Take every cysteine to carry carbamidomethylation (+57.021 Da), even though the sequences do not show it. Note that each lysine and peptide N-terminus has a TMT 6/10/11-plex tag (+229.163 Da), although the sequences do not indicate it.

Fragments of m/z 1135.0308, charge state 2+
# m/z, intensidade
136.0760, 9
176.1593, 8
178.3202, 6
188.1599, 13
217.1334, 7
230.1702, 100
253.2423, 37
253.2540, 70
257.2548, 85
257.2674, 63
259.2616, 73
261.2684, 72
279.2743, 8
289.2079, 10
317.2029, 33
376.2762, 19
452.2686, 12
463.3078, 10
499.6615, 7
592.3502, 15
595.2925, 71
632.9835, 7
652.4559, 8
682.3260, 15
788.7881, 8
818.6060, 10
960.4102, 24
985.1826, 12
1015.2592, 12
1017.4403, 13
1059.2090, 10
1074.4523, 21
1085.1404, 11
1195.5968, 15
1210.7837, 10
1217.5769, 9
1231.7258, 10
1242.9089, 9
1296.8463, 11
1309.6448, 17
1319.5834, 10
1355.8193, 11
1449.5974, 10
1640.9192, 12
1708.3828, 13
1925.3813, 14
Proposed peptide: SYDSYDGGPFTEEESK (very strong, 99%)
Mods: only the fixed ones
Chemical formula: C94[13C]8H147N19[15N]2O37
Mass error: -0.2 ppm
Intensity explained: 37%
Bond coverage: 9 of 15
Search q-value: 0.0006
Precursor neutral mass: 2268.047 Da
Order not fixed by the main ion series: Y2-D3, Y5-D6, P9-E13
Fragment annotation: 136.0760 -> immonium Y | 230.1702 -> cleaved tag | 289.2079 -> a(1) | 317.2029 -> b(1) | 376.2762 -> y(1) | 452.2686 -> a(2) | 463.3078 -> y(2) | 592.3502 -> y(3) | 595.2925 -> b(3) | 682.3260 -> b(4) | 960.4102 -> b(6) | 1017.4403 -> b(7) | 1074.4523 -> b(8) | 1195.5968 -> y(8) | 1309.6448 -> y(10)

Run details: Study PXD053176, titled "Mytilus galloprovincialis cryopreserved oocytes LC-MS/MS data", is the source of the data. The analysed material came from Mytilus galloprovincialis. Experimental condition: material: oocytes; multiplexed conditions: seawater control, DMSO 1.5 M, ethylene glycol 1.5 M, each cryoprotectant with flash freezing or monitored slow freezing; fraction: 2. The digesting enzyme was trypsin. The data come from LTQ Orbitrap Elite.